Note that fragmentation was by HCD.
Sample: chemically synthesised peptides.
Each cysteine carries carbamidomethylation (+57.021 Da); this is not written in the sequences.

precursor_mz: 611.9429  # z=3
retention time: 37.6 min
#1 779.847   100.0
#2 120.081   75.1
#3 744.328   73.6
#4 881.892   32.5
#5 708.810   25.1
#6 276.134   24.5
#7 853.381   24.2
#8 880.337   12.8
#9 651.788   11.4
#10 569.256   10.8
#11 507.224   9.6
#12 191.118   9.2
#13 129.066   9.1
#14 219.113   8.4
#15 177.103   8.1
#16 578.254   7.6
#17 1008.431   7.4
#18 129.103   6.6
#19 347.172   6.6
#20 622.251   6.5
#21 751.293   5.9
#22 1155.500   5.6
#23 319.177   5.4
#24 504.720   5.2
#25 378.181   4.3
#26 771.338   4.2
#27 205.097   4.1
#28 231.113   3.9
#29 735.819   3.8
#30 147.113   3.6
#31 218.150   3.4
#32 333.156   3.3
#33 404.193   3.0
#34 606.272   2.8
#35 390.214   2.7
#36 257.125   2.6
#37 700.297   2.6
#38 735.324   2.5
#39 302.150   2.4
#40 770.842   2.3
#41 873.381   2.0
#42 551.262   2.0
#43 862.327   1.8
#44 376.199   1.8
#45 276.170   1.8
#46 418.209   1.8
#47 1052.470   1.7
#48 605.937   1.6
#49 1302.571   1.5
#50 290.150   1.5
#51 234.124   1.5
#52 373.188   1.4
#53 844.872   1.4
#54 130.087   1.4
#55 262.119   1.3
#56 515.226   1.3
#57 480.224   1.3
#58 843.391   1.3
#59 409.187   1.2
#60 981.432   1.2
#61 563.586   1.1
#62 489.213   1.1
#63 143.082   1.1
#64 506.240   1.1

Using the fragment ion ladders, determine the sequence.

Precursor m/z 611.9429, charge 3+, neutral mass 1832.807 Da.

y series read C-terminus first; origin at water plus a proton (19.018):
y1 147.113: +128.095 = K
y2 218.150: +71.037 = A
y3 378.181: +160.031 = C(+57.02)
y4 507.224: +129.043 = E
y5 622.251: +115.027 = D
y6 751.293: +129.042 = E
y7 880.337: +129.044 = E
y8 1008.431: +128.094 = K
y9 1155.500: +147.069 = F
y10 1302.571: +147.071 = F
Mass difference, last y ion to MH+: 531.24 = a gap, left open

b series, reading in from the N-terminus, initial value a proton (1.007):
b? 129.066: +128.059 = possibly Q, or A + G (order not shown)
b? 276.134: +147.068 = F
b? 347.172: +71.038 = A
b? 418.209: +71.037 = A

Given the precursor mass, the b ion at 418.209 and the y ion at 1302.571 break bonds that are 114.04 apart: N

What the steps support is [128.059 Da]FAANFFKEEDECAK; they leave the rest open.

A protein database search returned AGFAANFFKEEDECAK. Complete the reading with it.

128.059: AG, 128.059 by calculation
Calculated mass 1832.804 Da; observed 1832.807 Da.

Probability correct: 99%
Fragment annotation:
- F immonium, 120.081
- b2, 129.066
- y1-H2O, 129.103
- y1-NH3, 130.087
- AA internal, 143.082
- y1, 147.113
- GF-CO internal, 177.103
- FA-CO internal, 191.118
- GF internal, 205.097
- y2, 218.150
- FA internal, 219.113
- NF-CO internal, 234.124
- AAN internal, 257.125
- NF internal, 262.119
- b3, 276.134
- FK internal, 276.170
- FAA internal, 290.150
- a4, 319.177
- ANF internal, 333.156
- b4, 347.172
- y3, 378.181
- a5, 390.214
- FAAN internal, 404.193
- NFF internal, 409.187
- b5, 418.209
- ANFF internal, 480.224
- y4-H2O, 489.213
- y8 2+, 504.720
- y4, 507.224
- b6-NH3, 515.226
- y14 3+, 569.256
- y9 2+, 578.254
- prec-H2O 3+, 605.937
- prec-NH3 3+, 606.272
- y5, 622.251
- y10 2+, 651.788
- y11-NH3 2+, 700.297
- y11 2+, 708.810
- y12-H2O 2+, 735.324
- y12-NH3 2+, 735.819
- y12 2+, 744.328
- y6, 751.293
- y13-H2O 2+, 770.842
- y13-NH3 2+, 771.338
- y13 2+, 779.847
- y14-NH3 2+, 844.872
- y14 2+, 853.381
- y7-H2O, 862.327
- y15-NH3 2+, 873.381
- y7, 880.337
- y15 2+, 881.892
- y8, 1008.431
- y9, 1155.500
- y10, 1302.571